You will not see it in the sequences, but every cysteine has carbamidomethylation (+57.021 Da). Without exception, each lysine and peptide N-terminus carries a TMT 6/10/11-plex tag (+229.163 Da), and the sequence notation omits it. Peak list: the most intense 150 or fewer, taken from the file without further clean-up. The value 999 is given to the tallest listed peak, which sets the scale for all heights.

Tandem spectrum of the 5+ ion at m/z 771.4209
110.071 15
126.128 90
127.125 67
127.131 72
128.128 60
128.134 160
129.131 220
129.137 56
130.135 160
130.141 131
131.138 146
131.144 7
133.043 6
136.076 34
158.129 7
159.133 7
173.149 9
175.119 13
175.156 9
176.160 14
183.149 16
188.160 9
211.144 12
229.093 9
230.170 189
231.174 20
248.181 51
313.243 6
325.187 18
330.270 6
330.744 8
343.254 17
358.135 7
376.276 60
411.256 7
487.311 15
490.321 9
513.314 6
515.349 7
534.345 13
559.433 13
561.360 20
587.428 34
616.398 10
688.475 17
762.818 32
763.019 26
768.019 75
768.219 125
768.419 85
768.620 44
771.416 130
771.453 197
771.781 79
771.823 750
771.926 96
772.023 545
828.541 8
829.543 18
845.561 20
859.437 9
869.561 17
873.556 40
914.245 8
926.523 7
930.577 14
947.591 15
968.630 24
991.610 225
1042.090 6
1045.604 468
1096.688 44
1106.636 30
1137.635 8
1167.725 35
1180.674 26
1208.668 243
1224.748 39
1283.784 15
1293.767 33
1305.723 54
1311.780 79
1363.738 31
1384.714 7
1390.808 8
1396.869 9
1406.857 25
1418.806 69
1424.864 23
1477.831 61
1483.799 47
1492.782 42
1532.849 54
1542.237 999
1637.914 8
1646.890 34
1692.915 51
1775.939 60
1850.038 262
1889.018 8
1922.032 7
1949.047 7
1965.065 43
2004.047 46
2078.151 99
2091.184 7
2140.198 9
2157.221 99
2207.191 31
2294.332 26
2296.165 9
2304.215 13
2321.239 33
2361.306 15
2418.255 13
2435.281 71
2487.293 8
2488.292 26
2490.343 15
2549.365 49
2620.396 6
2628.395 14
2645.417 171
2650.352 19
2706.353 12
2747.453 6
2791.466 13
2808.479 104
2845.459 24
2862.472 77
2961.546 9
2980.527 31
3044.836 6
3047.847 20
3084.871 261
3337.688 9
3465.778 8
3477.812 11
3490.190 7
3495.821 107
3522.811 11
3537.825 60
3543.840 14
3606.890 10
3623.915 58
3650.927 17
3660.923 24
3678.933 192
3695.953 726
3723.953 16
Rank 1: KTGQGDYPLNNELDKEQEDVASTTRK
P(correct): 99%
Calculated mass: 3852.0677 Da | Precursor error: +0.1 ppm | Share of listed intensity explained: 46% | Cleavages seen: 20 of 25 | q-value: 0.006 | Residues the ladder does not order: G3-Q4, Q17-E18, S22-R25
Annotated peaks: {"376.276": "y1", "411.256": "y5++", "991.610": "y7", "1106.636": "y8", "1363.738": "y10", "1492.782": "y11", "1850.038": "y12", "1965.065": "y13", "2078.151": "y14", "2207.191": "y15", "2321.239": "y16", "2435.281": "y17", "2645.417": "y19", "2808.479": "y20", "2980.527": "y22", "587.428": "b1", "688.475": "b2", "873.556": "b4", "930.577": "b5", "1045.604": "b6", "1208.668": "b7", "1305.723": "b8", "1418.806": "b9", "1532.849": "b10", "1646.890": "b11", "1775.939": "b12", "1889.018": "b13", "2004.047": "b14", "2361.306": "b15", "2490.343": "b16", "2747.453": "b18", "2862.472": "b19", "2961.546": "b20", "3477.812": "b25", "515.349": "y2-NH3", "616.398": "y3-NH3", "2304.215": "y16-NH3", "2418.255": "y17-NH3", "2628.395": "y19-NH3", "2791.466": "y20-NH3", "2845.459": "b19-NH3", "559.433": "a1", "845.561": "a4", "1180.674": "a7", "1390.808": "a9", "768.019": "parent-NH3^5", "771.416": "parent^5", "183.149": "internal PL-CO", "211.144": "internal PL", "229.093": "internal NN", "325.187": "internal PLN", "358.135": "internal NNE", "487.311": "internal KE", "136.076": "imm Y", "230.170": "cleaved tag", "126.128": "reporter", "127.125": "reporter", "127.131": "reporter", "128.128": "reporter", "128.134": "reporter", "129.131": "reporter", "129.137": "reporter", "130.135": "reporter", "130.141": "reporter", "131.138": "reporter", "131.144": "reporter", "231.174": "cleaved tag isotope", "768.219": "parent-NH3^5 isotope", "768.419": "parent-NH3^5 2nd isotope", "768.620": "parent-NH3^5 3rd isotope"}

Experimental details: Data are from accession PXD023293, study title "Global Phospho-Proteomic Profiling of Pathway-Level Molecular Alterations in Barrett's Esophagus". The sample under study is from Homo sapiens. Biopsies lysed in 8 M urea, homogenized, reduced/alkylated, trypsin digested, TMT-11plex labelled and pooled; offline reverse-phase fractionation (discovery cohort); TiO2 phosphopeptide enrichment; Easy nLC 1200 nanoflow LC on Q Exactive HF-X, HCD; MaxQuant search. The sample: material: esophageal biopsy; multiplexed: Barrett's esophagus, paired adjacent normal and non-Barrett's control biopsies. Digested with trypsin. Measured on Q Exactive HF-X. The peak lists were processed by MaxQuant, which moves fragments of known charge to their 1+ m/z.